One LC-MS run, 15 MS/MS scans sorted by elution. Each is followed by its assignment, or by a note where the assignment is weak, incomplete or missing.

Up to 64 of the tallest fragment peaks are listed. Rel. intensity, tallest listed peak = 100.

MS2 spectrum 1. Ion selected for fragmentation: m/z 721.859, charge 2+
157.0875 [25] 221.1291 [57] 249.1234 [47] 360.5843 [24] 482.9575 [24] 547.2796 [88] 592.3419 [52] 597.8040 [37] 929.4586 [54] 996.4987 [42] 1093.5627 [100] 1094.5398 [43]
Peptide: TFTPSTTDTSTRK, probability 90%
Theoretical neutral mass: 1441.7049 Da | Bond coverage: 4 of 12 | Residues whose order the peaks leave open: T1-F2, S5-D8, T9-K13
Peak labels: 221.1291 = a2, 249.1234 = b2, 547.2796 = y10^2+, 592.3419 = y5, 597.8040 = y11^2+, 996.4987 = y9, 1093.5627 = y10

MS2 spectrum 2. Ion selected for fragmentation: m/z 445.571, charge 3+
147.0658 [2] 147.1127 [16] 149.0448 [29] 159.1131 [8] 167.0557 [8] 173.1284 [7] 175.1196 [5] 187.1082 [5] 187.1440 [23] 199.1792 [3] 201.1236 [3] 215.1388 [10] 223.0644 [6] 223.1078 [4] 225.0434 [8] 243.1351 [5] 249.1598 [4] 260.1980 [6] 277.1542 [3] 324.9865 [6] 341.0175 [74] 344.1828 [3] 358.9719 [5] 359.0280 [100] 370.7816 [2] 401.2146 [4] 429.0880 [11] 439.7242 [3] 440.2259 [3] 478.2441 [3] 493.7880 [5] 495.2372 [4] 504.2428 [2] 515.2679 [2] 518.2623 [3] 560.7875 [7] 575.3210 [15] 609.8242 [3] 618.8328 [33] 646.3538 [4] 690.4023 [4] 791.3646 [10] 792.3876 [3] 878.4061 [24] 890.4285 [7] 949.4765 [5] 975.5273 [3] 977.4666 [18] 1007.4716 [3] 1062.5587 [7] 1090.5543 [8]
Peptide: TIIETMKDQQK, probability 90%
Theoretical neutral mass: 1333.6912 Da | Bond coverage: 6 of 10 | Residues whose order the peaks leave open: T1-I2, T5-M6, D8-Q10
Peak labels: 147.1127 = y1, 187.1440 = a2, 215.1388 = b2, 439.7242 = y7^2+, 440.2259 = y7^2+ isotope, 495.2372 = y8-H2O^2+, 504.2428 = y8^2+, 518.2623 = y4, 560.7875 = y9^2+, 646.3538 = y5, 1007.4716 = y8

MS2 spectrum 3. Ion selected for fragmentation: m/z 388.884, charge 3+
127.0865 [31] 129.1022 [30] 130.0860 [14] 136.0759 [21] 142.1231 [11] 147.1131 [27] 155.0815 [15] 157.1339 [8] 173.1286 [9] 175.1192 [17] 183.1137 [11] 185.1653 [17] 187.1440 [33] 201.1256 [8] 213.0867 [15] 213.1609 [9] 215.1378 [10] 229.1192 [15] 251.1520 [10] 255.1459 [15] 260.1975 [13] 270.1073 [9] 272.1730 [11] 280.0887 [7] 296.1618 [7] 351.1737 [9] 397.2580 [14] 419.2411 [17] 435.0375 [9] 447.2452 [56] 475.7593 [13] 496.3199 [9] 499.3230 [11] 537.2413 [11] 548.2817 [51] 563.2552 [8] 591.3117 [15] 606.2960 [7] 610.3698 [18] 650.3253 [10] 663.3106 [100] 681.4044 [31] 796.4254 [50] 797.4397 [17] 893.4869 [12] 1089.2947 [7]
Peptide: ITGPDANVHLK, probability 99%
Theoretical neutral mass: 1163.6299 Da | Bond coverage: 9 of 10 | Residues whose order the peaks leave open: I1-T2
Peak labels: 129.1022 = y1-H2O, 130.0860 = y1-NH3, 147.1131 = y1, 187.1440 = a2, 215.1378 = b2, 260.1975 = y2, 270.1073 = int GPD, 397.2580 = y3, 447.2452 = y8^2+, 475.7593 = y9^2+, 496.3199 = y4, 610.3698 = y5, 681.4044 = y6, 796.4254 = y7, 893.4869 = y8

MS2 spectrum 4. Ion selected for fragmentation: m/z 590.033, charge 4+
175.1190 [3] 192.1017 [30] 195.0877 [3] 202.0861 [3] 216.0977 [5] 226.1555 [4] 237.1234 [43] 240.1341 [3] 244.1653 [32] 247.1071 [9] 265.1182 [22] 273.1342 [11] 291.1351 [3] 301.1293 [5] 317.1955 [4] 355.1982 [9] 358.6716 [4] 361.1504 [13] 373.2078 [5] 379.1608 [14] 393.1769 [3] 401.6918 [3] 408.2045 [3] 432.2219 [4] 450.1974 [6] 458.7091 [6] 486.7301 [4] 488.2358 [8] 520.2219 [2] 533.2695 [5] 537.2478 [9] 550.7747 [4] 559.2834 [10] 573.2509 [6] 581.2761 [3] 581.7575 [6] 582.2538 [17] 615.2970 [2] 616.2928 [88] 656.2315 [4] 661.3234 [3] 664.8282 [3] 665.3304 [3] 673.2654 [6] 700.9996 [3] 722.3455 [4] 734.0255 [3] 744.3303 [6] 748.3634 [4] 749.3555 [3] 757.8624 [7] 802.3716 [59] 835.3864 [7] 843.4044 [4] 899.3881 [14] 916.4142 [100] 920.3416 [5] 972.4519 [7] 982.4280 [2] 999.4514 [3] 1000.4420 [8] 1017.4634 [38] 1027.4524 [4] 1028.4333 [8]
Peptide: SAVGHEYVADVEKHSSQTDAAR, probability 90%
Theoretical neutral mass: 2356.1044 Da | Bond coverage: 15 of 21 | Residues whose order the peaks leave open: S1-E6
Peak labels: 175.1190 = y1, 240.1341 = b3-H2O, 291.1351 = b6^2+, 317.1955 = y3, 432.2219 = y4, 486.7301 = y9^2+, 533.2695 = y5, 537.2478 = b15^3+, 550.7747 = y10^2+, 581.2761 = b6, 615.2970 = y11^2+, 661.3234 = y6, 664.8282 = y12^2+, 665.3304 = y12^2+ isotope, 722.3455 = y13^2+, 744.3303 = b7, 748.3634 = y7, 749.3555 = y14-NH3^2+, 757.8624 = y14^2+, 835.3864 = y8, 843.4044 = b8, 972.4519 = y9
Likely also present: YTNWGADEPK (2+), giving 244.1653 = y2, 265.1182 = b2, 373.2078 = y3, 379.1608 = b3, 488.2358 = y4, 616.2928 = y6, 802.3716 = y7, 916.4142 = y8, 1017.4634 = y9

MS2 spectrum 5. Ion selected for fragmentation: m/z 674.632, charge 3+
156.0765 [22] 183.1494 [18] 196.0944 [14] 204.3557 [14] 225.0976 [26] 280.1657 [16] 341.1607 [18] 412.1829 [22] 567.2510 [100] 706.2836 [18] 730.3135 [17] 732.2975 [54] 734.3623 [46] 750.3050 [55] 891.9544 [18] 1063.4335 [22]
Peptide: SHSSSYTPLSGSTYPEGQH, probability 90%
Theoretical neutral mass: 2020.8763 Da | Bond coverage: 5 of 18 | Residues whose order the peaks leave open: S1-H2, S3-T7, P8-T13, P15-Q18
Peak labels: 156.0765 = y1, 225.0976 = b2, 412.1829 = int PEGQ, 567.2510 = y5, 730.3135 = y6, 732.2975 = b7-H2O, 750.3050 = b7

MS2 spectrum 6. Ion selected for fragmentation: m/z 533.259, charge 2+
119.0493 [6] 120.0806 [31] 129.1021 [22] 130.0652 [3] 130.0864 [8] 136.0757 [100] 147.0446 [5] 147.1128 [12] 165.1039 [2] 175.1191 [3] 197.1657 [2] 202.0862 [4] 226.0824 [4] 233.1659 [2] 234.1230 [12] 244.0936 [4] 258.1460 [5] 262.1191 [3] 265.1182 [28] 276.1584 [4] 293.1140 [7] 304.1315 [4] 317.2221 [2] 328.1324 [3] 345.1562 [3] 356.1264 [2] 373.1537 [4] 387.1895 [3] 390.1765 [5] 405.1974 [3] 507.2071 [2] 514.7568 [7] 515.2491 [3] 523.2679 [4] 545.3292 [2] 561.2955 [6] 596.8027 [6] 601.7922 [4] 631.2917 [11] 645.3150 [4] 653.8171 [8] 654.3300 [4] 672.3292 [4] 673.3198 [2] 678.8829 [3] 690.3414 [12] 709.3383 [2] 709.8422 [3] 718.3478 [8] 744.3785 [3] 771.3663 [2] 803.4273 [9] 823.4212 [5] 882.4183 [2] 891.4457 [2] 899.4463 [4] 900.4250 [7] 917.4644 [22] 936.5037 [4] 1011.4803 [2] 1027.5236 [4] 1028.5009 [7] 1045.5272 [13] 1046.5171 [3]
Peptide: SSFLPEEEK, probability 99%
Theoretical neutral mass: 1064.5026 Da | Bond coverage: 6 of 8 | Residues whose order the peaks leave open: P5-E6
Peak labels: 120.0806 = imm F, 129.1021 = y1-H2O, 130.0864 = y1-NH3, 147.1128 = y1, 258.1460 = y2-H2O, 276.1584 = y2, 304.1315 = b3-H2O, 387.1895 = y3-H2O, 405.1974 = y3, 631.2917 = y5, 744.3785 = y6, 891.4457 = y7
Likely also present: YENFQNLEREEK (3+), giving 293.1140 = b2, 561.2955 = y4, 690.3414 = y5, 803.4273 = y6, 917.4644 = y7, 1045.5272 = y8

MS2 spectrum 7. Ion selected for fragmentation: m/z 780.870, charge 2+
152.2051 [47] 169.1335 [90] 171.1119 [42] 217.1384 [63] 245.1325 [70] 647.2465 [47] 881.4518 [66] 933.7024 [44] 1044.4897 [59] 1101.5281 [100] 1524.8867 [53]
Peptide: LMSQGYSYQDIQK, probability 90%
Theoretical neutral mass: 1559.7290 Da | Bond coverage: 4 of 12 | Residues whose order the peaks leave open: L1-M2, S3-Q4, S7-K13
Peak labels: 217.1384 = a2, 245.1325 = b2, 881.4518 = y7, 1044.4897 = y8, 1101.5281 = y9

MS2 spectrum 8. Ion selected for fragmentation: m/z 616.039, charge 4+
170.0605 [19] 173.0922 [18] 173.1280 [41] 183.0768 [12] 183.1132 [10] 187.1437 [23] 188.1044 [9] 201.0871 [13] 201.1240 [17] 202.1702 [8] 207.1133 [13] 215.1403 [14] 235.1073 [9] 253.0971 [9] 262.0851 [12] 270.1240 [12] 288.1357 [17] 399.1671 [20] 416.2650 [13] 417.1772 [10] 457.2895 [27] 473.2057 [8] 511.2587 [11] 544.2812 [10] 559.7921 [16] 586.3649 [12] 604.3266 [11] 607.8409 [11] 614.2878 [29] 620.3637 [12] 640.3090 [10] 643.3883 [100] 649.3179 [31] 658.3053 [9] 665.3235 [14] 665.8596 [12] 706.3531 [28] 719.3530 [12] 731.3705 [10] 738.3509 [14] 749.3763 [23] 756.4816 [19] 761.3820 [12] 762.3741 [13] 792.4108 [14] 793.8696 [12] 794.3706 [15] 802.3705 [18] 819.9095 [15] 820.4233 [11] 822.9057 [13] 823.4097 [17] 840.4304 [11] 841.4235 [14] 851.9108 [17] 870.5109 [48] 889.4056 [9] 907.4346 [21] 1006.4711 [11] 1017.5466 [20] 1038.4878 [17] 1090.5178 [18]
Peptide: WTVDEQVQFTHWNADM(ox)PGRK, probability 90%
Theoretical neutral mass: 2460.1281 Da | Bond coverage: 9 of 19 | Residues whose order the peaks leave open: W1-T2, V3-Q6, F9-T10, W12-A14, P17-K20
Peak labels: 270.1240 = b2-H2O, 288.1357 = b2, 457.2895 = y4, 604.3266 = y5, 614.2878 = y10^2+, 706.3531 = y12-CH4SO^2+, 719.3530 = y6, 738.3509 = y12^2+, 793.8696 = y13-NH3^2+, 794.3706 = y13-NH3^2+ isotope, 802.3705 = y13^2+, 819.9095 = y14-CH4SO^2+, 840.4304 = y8-CH4SO, 851.9108 = y14^2+, 907.4346 = y15-NH3^2+, 1090.5178 = y9

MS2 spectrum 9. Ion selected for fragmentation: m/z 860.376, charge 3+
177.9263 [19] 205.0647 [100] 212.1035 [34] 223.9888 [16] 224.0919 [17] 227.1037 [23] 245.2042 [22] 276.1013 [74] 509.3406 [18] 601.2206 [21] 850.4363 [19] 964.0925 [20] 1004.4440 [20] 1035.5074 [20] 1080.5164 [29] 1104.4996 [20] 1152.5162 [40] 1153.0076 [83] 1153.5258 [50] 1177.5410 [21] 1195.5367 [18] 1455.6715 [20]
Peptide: M(ox)GAPEAGMAEYLFDKHTLGHGDES, probability 90%
Theoretical neutral mass: 2578.1104 Da | Bond coverage: 6 of 23 | Residues whose order the peaks leave open: M1-G2, P4-Y11, L12-F13, K15-L18, G19-S24
Peak labels: 205.0647 = b2, 212.1035 = b3-CH4SO, 227.1037 = int PE, 276.1013 = b3, 601.2206 = y6, 1080.5164 = y10, 1152.5162 = y21^2+, 1195.5367 = y11, 1455.6715 = y13

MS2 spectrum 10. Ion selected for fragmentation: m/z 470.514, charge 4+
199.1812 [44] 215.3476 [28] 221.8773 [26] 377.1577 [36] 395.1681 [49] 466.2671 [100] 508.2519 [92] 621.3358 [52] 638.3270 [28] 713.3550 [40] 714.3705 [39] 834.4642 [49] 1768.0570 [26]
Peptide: HEQILVLDPPSDLKFK, probability 90%
Theoretical neutral mass: 1878.0251 Da | Bond coverage: 4 of 15 | Residues whose order the peaks leave open: H1-Q3, V6-D8, P9-K16
Peak labels: 377.1577 = b3-H2O, 395.1681 = b3, 466.2671 = y8^2+, 508.2519 = b4, 621.3358 = b5

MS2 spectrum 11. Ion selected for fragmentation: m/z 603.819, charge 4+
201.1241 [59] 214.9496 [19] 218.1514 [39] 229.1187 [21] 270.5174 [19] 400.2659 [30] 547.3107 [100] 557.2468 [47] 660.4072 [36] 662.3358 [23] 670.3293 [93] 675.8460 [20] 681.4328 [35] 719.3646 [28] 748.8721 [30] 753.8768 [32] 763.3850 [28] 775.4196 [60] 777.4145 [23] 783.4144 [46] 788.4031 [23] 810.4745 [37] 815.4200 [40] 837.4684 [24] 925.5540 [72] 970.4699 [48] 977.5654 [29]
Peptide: SGQHFLIPQRADSSLDLSELAK, probability 90%
Theoretical neutral mass: 2411.2445 Da | Bond coverage: 8 of 21 | Residues whose order the peaks leave open: S1-F5, P8-D12, S14-L15, D16-L17, S18-L20, A21-K22
Peak labels: 201.1241 = y2-NH3, 218.1514 = y2, 229.1187 = int LD, 547.3107 = y5, 557.2468 = b5, 670.3293 = b6, 675.8460 = b12^2+, 719.3646 = b13^2+, 753.8768 = b14-H2O^2+, 775.4196 = y7, 783.4144 = b7, 815.4200 = y15^2+

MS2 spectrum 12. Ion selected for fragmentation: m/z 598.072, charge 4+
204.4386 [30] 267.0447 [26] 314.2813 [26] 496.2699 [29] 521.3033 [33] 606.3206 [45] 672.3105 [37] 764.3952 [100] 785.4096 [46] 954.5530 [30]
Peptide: VPPGGLENVLTTPETVLTGHTEK, probability 60%
Peak labels: 521.3033 = b6, 606.3206 = y11^2+, 764.3952 = b8, 785.4096 = y7

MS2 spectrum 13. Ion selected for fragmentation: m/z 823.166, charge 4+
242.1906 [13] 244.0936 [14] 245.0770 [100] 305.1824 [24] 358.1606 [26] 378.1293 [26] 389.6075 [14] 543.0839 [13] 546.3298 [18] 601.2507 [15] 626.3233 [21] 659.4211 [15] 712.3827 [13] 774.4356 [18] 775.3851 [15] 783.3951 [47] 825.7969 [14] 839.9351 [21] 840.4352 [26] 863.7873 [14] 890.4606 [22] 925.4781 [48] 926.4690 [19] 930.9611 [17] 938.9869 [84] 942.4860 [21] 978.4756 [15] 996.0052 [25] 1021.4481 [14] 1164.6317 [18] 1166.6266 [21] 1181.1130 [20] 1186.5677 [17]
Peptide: DEINETDLKQINPTLGSQEDFKDLLQSAK, probability 99%
Theoretical neutral mass: 3288.6361 Da | Bond coverage: 13 of 28 | Residues whose order the peaks leave open: D1-E2, N4-E5, T6-Q10, G16-E19, D20-K22, D23-L24, L25-Q26, S27-K29
Peak labels: 244.0936 = int NE, 245.0770 = b2, 305.1824 = y3, 358.1606 = b3, 546.3298 = y5, 601.2507 = b5, 626.3233 = y17^3+, 774.4356 = y7, 783.3951 = y14^2+, 839.9351 = y15^2+, 840.4352 = y15^2+ isotope, 890.4606 = y16^2+, 938.9869 = y17^2+, 996.0052 = y18^2+, 1164.6317 = y10, 1186.5677 = b10

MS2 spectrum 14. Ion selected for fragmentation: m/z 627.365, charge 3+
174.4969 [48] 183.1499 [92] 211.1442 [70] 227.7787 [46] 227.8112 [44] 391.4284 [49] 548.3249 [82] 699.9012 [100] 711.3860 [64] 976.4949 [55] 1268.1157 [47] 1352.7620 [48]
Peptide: LPLSAPVLLQHYPLYR, probability 90%
Theoretical neutral mass: 1879.0720 Da | Bond coverage: 5 of 15 | Residues whose order the peaks leave open: L1-P2, L3-A5, P6-L9, Q10-H11, P13-R16
Peak labels: 183.1499 = a2, 211.1442 = b2, 548.3249 = y4, 699.9012 = y11^2+, 711.3860 = y5, 976.4949 = y7

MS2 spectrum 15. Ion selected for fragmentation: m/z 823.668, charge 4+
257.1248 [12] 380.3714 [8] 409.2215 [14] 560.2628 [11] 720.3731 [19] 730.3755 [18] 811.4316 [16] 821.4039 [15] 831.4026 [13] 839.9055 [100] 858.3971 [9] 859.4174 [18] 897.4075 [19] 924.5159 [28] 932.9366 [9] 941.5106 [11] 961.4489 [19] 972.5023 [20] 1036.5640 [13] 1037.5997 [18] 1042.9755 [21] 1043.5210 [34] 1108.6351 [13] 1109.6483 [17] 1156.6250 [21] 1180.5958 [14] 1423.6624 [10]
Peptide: AGQILQAELLAVYGADPGTQDSSGKTPVDYAR, probability 90%
Theoretical neutral mass: 3290.6419 Da | Bond coverage: 12 of 31 | Residues whose order the peaks leave open: A1-Q3, I4-E8, A15-D16, P17-D21, S22-T26, P27-D29, Y30-R32
Peak labels: 257.1248 = b3, 409.2215 = y3, 720.3731 = y6, 811.4316 = b8, 839.9055 = y16^2+, 924.5159 = b9, 932.9366 = y18^2+, 961.4489 = y19^2+, 1037.5997 = b10, 1042.9755 = y20^2+, 1108.6351 = b11, 1109.6483 = b11 isotope, 1180.5958 = y11
Likely also present: ASSFVLALEPELESR (2+), giving 730.3755 = y6, 859.4174 = y7, 972.5023 = y8, 1156.6250 = y10

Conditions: Sample: Mus musculus. Cleaved with trypsin. Measured on Orbitrap Exploris 480 (HCD).